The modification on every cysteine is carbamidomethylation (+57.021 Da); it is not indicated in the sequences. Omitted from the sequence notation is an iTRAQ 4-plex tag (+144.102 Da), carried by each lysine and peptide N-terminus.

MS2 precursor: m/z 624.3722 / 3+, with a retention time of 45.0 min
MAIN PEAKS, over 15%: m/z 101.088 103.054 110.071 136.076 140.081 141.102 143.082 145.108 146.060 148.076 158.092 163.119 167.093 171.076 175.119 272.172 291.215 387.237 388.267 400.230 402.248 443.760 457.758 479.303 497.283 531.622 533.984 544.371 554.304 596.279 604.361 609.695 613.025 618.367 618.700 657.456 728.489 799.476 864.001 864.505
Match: ELLREETGAALKPR
Reliability: very strong, 99%
PTMs: only the fixed ones
Formula: C76[13C]6H143N23[15N]2O24
Calculated mass: 1870.0880 Da
Matched intensity: 35%
Backbone bonds with an ion: 8 of 13
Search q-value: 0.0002
Source protein: Collagen alpha-1(XVIII) chain (COL18A1, P39060)
Residues: 675-688
Taxon: Homo sapiens
Order taken from the database: L3-E6, T7-A9
Matched peaks: 618.700 parent-NH3³⁺; 175.119 y1; 618.367 parent-H2O³⁺; 457.758 b6²⁺; 145.108 whole tag; 272.172 y2; 544.371 y3; 479.303 y8²⁺; 657.456 y4; 799.476 y13²⁺; 728.489 y5; 387.237 b2; 158.092 y1-NH3

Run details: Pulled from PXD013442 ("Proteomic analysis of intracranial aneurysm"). Taxon: Homo sapiens. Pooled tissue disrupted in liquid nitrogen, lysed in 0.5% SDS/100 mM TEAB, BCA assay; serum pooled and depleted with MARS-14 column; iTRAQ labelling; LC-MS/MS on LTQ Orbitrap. Experimental condition: material: brain vessel tissue; groups in itraq mix: control and three intracranial aneurysm subgroups (pooled). Protease used: trypsin. Acquisition details: instrument LTQ Orbitrap, fragmentation HCD.